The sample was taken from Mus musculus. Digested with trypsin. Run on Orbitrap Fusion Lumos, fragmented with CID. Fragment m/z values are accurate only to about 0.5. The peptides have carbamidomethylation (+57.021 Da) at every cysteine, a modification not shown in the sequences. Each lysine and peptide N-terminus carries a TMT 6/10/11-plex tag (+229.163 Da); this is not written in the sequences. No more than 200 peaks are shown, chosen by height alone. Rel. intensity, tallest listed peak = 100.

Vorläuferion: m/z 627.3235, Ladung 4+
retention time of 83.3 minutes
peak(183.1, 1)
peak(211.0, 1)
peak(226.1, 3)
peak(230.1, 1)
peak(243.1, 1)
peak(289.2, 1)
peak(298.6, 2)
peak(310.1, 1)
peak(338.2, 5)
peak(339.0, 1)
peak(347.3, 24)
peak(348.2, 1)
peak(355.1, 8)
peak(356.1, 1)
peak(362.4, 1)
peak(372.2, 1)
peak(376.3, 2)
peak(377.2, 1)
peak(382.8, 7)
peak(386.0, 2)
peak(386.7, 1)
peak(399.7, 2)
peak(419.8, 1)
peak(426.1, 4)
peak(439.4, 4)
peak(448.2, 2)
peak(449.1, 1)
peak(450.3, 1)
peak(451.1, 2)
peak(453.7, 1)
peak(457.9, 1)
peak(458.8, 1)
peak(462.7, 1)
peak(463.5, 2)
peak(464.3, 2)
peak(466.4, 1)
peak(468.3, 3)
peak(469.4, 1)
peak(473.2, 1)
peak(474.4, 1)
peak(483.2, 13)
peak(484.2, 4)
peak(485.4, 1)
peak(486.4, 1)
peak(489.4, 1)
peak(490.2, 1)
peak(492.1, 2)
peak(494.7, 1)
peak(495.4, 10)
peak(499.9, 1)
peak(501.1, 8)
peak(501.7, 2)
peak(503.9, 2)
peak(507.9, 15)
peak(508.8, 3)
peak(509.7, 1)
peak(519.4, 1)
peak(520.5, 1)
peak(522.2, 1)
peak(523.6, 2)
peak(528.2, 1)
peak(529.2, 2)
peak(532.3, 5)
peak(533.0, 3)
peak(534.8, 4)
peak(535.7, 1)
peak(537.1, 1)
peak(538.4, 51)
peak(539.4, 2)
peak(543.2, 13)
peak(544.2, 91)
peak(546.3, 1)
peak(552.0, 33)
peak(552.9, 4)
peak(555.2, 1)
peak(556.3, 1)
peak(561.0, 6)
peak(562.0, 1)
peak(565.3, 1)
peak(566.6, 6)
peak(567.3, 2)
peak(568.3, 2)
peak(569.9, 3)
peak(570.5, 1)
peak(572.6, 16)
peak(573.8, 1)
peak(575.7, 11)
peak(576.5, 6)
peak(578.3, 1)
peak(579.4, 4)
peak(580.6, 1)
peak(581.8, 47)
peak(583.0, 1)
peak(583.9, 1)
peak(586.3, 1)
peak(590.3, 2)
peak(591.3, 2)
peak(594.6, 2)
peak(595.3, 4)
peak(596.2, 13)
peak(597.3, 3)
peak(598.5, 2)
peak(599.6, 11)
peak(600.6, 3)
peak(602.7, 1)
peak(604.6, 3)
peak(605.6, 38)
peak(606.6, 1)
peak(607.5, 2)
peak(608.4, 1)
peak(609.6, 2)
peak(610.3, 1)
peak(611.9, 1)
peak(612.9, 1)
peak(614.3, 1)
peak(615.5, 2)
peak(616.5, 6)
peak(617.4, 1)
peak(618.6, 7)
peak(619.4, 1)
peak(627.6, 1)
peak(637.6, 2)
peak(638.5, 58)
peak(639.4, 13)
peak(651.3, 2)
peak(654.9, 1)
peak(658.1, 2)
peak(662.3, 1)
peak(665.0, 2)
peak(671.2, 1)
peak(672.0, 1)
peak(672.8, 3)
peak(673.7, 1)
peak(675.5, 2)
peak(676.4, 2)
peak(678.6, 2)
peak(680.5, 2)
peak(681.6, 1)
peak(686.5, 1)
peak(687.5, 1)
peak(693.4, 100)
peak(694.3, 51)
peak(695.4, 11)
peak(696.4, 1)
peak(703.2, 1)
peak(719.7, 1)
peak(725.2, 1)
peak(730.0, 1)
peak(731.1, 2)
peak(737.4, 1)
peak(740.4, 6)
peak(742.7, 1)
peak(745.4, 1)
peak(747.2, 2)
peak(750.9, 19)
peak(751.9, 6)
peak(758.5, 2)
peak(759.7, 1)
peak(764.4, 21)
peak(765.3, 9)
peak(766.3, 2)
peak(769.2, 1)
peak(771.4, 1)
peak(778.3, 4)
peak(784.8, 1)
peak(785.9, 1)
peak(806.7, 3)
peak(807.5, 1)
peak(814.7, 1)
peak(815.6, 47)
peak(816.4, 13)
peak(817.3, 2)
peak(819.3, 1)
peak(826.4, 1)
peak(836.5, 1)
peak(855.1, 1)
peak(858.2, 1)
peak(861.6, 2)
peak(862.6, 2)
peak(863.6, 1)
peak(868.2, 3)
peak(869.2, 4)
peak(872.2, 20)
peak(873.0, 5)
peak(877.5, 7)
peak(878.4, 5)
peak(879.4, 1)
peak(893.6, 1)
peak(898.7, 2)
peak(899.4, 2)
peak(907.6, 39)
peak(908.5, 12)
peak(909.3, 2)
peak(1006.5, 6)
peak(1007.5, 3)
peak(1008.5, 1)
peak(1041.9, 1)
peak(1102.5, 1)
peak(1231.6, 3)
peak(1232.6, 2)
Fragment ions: y3 +HNR (426.1); y4 +G (483.2); y5 +I (596.2); y6 +P (693.4); y7 +A (764.4); y8 +L (877.5); y9 +E (1006.5); y11 +PQ (1231.6); y11 2+ (616.5); y16 3+ (599.6); b7 2+ (507.9); b8 2+ +A (543.2); b9 2+ +W[Trp->Kynurenin] (638.5); b11 2+ +PQ (750.9); b12 2+ +E (815.6); b13 2+ +L (872.2); b14 2+ +A (907.6); y6 2+ or b4-H2O 2+ (347.3); y4 isotope (484.2); y6 isotope (694.3); y7 isotope (765.3); y8 isotope (878.4); y9 isotope (1007.5); y11 isotope (1232.6)
Ranking:
* RNNPSTDAW[Trp->Kynurenin]PQELAPIGHNR 0.90
Modifications: oxidation to kynurenine on W9
Chemical formula: C104[13C]4H169N34[15N]O34
Calculated mass: 2505.2676 Da
Matched intensity: 43%
Bond coverage: 11 of 19
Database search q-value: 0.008
Protein: L-dopachrome tautomerase (Dct, P29812)
Organism: Mus musculus
Precursor neutral mass: 2505.265 Da
Order not shown by the fragments: R1-P4, S5-D7, P10-Q11, H18-R20